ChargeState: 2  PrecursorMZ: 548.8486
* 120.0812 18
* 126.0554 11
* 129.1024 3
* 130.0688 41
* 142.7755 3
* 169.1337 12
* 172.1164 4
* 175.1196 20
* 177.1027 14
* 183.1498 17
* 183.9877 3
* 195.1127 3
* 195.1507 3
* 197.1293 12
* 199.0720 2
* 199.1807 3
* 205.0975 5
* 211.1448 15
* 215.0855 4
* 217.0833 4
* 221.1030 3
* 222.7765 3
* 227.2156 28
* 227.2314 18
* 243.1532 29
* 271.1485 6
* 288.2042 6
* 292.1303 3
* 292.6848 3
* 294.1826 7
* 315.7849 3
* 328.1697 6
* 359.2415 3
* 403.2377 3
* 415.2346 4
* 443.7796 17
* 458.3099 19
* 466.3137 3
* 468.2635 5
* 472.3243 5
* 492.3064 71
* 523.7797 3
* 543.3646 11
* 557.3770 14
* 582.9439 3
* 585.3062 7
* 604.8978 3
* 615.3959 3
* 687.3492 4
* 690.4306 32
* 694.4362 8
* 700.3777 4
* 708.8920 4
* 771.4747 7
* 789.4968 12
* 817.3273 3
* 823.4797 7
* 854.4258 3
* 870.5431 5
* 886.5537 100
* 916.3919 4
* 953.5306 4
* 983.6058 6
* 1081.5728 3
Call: IPPVFAIIAR
Confidence: low, 50%
Close rivals: LPPVFAIIAR (low, 50%)
Peak identities for the leading candidate: {"120.08": "immonium F", "169.13": "int(PV-28)", "175.12": "y1", "183.15": "a2", "195.11": "int(PP)", "197.13": "int(PV)", "211.14": "b2", "294.18": "int(PPV)", "359.24": "y3", "415.23": "int(PVFA)", "443.78": "y8^2", "472.32": "y4", "492.31": "y9^2", "543.36": "y5", "690.43": "y6", "789.50": "y7", "886.55": "y8", "983.61": "y9"}

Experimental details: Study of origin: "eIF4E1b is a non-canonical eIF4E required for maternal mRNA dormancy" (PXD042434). Source organism: Danio rerio. The digestion used trypsin. Ion dissociation was performed by HCD.